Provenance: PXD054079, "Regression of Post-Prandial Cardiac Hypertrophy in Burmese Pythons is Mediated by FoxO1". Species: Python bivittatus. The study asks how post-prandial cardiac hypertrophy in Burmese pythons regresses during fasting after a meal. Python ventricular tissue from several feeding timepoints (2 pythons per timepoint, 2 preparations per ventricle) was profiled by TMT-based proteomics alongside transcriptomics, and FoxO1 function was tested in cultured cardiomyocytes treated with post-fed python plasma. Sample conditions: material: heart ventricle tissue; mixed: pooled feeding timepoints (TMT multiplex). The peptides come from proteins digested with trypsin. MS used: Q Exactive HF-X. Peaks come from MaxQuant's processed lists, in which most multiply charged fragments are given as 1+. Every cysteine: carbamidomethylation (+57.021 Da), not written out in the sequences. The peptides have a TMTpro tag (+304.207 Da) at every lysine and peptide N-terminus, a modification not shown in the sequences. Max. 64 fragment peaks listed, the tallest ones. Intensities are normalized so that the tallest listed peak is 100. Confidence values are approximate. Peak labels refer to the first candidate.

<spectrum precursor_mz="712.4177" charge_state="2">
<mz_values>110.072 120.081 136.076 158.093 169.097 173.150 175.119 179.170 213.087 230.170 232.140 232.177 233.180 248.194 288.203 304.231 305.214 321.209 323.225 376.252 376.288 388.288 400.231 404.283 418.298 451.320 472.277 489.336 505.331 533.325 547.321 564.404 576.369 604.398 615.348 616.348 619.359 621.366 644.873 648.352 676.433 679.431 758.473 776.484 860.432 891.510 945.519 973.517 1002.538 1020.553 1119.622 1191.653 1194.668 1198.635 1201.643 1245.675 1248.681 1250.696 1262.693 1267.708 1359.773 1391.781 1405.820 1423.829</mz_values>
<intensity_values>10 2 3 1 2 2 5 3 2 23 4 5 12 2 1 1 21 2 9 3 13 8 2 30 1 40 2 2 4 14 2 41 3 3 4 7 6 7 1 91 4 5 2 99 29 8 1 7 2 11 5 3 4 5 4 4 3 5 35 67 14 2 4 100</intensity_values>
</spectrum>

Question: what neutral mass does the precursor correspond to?
The m/z less the proton mass (1.00728), all multiplied by 2, is 1422.821 Da.

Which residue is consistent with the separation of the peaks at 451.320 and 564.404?
Gap of 113.084 observed, consistent with residue mass 113.084 for leucine or isoleucine (L/I).

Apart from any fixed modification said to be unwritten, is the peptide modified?
No, there is none to report.

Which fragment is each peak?
y1 +K (451.320), y2 +L (564.404), y3 +D (679.431), y4 +P (776.484), y5 +D (891.510), y6 +E (1020.553), b1 +V (404.283), b2 +E (533.325), b3 +D (648.352), b5 +PD (860.432), b6 +L (973.517), y4-H2O (758.473), y6-H2O (1002.538), a1 (376.288), a2 (505.331), a6 (945.519), precursor (1423.829), int. DP (213.087), whole tag (305.214)

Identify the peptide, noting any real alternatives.
VEDPDLK
Probability correct: 0.99
Other contenders: none found